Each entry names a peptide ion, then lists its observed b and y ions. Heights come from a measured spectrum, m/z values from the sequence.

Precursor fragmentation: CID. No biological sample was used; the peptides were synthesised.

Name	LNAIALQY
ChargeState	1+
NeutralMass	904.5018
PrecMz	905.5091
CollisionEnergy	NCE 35
#mz	Int. (%)	ion
299.171	11.0	b3
310.140	6.0	y2
412.255	8.0	b4
423.224	6.0	y3
483.293	40.0	b5
494.261	15.0	y4
596.377	66.0	b6
607.345	7.0	y5
678.382	8.0	y6
724.435	100.0	b7

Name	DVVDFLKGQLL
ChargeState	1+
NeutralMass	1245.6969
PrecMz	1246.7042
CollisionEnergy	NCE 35
#mz	Int. (%)	ion
429.198	7.0	b4
430.266	2.0	y4
558.361	33.0	y5
576.266	24.0	b5
671.445	19.0	y6
689.350	53.0	b6
817.445	7.0	b7
818.513	29.0	y7
874.467	27.0	b8
933.540	15.0	y8
1002.525	85.0	b9
1032.609	7.0	y9
1115.609	100.0	b10
1131.677	16.0	y10

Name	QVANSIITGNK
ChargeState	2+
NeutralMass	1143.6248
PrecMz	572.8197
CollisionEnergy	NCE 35
#mz	Int. (%)	ion
228.134	12.5	b2
318.177	25.0	y3
419.225	100.0	y4
459.256	25.0	y9(2+)
532.309	87.5	y5
645.393	37.5	y6
732.425	50.0	y7
846.468	25.0	y8
917.505	75.0	y9

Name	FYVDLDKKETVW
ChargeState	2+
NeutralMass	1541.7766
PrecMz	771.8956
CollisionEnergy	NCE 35
#mz	Int. (%)	ion
304.166	7.0	y2
311.139	53.0	b2
405.213	1.0	y3
410.207	12.0	b3
505.271	3.0	b8(2+)
509.782	6.0	y8(2+)
525.234	15.0	b4
534.256	1.0	y4
567.295	10.0	y9(2+)
569.793	6.0	b9(2+)
616.830	37.0	y10(2+)
620.316	8.0	b10(2+)
638.318	15.0	b5
662.351	14.0	y5
669.851	100.0	b11(2+)
698.361	11.0	y11(2+)
753.345	23.0	b6
790.446	24.0	y6
881.440	3.0	b7
905.473	19.0	y7
1009.535	7.0	b8
1018.557	17.0	y8
1133.584	22.0	y9
1138.578	13.0	b9
1232.652	14.0	y10
1239.626	10.0	b10
1338.694	11.0	b11

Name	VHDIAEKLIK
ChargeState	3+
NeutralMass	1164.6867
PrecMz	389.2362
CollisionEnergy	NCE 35
#mz	Int. (%)	ion
147.113	12.1	y1
187.144	1.7	y3(2+)
233.126	1.7	b4(2+)
237.135	41.4	b2
251.192	6.9	y4(2+)
260.197	6.9	y2
315.713	3.4	y5(2+)
333.166	3.4	b6(2+)
351.231	6.9	y6(2+)
352.162	29.3	b3
373.281	22.4	y3
397.214	1.7	b7(2+)
407.773	51.7	y7(2+)
453.756	29.3	b8(2+)
465.246	89.6	b4
501.376	13.8	y4
510.298	27.6	b9(2+)
533.816	100.0	y9(2+)
536.283	10.3	b5
630.419	10.3	y5
665.325	12.1	b6
701.456	13.8	y6
793.420	5.2	b7
814.540	1.7	y7
906.504	3.4	b8

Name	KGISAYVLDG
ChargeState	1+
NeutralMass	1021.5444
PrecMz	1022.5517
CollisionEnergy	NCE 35
#mz	Int. (%)	ion
386.240	2.0	b4
403.219	3.0	y4
457.277	7.0	b5
620.340	18.0	b6
719.409	58.0	b7
832.493	67.0	b8
894.457	2.0	y9
947.520	100.0	b9

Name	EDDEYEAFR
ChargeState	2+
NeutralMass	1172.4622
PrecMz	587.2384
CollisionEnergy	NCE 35
#mz	Int. (%)	ion
175.119	14.0	y1
245.077	18.0	b2
322.187	56.0	y2
343.169	4.0	y5(2+)
360.104	7.0	b3
393.224	100.0	y3
407.690	10.0	y6(2+)
465.204	8.0	y7(2+)
489.146	19.0	b4
522.267	98.0	y4
652.210	6.0	b5
685.330	84.0	y5
781.252	6.0	b6
814.373	11.0	y6
852.289	6.0	b7
929.400	17.0	y7
999.358	7.0	b8
1044.427	4.0	y8

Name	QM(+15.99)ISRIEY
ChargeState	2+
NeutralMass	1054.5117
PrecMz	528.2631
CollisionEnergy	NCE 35
#mz	Int. (%)	ion
182.081	71.4	y1
311.124	28.6	y2
424.208	14.3	y3
437.726	71.4	b7(2+)
580.309	42.8	y4
667.341	100.0	y5
780.425	57.1	y6

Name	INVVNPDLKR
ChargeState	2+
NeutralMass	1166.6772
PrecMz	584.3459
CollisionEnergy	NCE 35
#mz	Int. (%)	ion
175.119	3.0	y1
228.134	46.0	b2
303.214	3.0	y2
314.692	2.0	y5(2+)
327.203	46.0	b3
371.714	5.0	y6(2+)
416.298	14.0	y3
421.248	6.0	y7(2+)
426.271	12.0	b4
470.782	48.0	y8(2+)
527.804	43.0	y9(2+)
531.325	4.0	y4
540.314	13.0	b5
628.378	75.0	y5
637.367	1.0	b6
742.421	100.0	y6
752.394	4.0	b7
841.489	82.0	y7
865.478	2.0	b8
940.557	29.0	y8
993.573	3.0	b9
1054.600	3.0	y9

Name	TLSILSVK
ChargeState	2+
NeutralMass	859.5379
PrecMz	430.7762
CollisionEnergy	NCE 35
#mz	Int. (%)	ion
215.139	32.0	b2
302.171	2.0	b3
333.213	4.0	y3
415.255	1.0	b4
446.297	4.0	y4
528.339	1.0	b5
559.381	4.0	y5
646.413	100.0	y6

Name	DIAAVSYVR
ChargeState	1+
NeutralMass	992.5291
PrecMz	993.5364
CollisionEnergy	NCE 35
#mz	Int. (%)	ion
300.155	2.0	b3
371.193	4.0	b4
437.251	1.0	y3
470.261	2.0	b5
524.283	2.0	y4
557.293	1.0	b6
623.351	2.0	y5
694.388	2.0	y6
720.356	2.0	b7
765.425	3.0	y7
819.425	1.0	b8
878.509	100.0	y8

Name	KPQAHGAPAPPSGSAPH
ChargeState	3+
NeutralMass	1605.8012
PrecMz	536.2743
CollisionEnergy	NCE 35
#mz	Int. (%)	ion
253.130	3.0	y2
281.658	1.0	b5(2+)
310.169	2.0	b6(2+)
326.656	5.0	y7(2+)
345.688	10.0	b7(2+)
375.182	100.0	y8(2+)
394.214	8.0	b8(2+)
429.733	43.0	b9(2+)
459.227	25.0	y10(2+)
468.220	2.0	y5
478.259	21.0	b10(2+)
526.785	3.0	b11(2+)
555.252	3.0	y6
562.310	2.0	b5
570.301	1.0	b12(2+)
652.305	21.0	y7
677.847	5.0	b15(2+)
690.368	28.0	b7
691.334	12.0	y15(2+)
726.373	3.0	b16(2+)
739.860	4.0	y16(2+)
749.358	26.0	y8
820.395	2.0	y9
858.458	40.0	b9
917.448	4.0	y10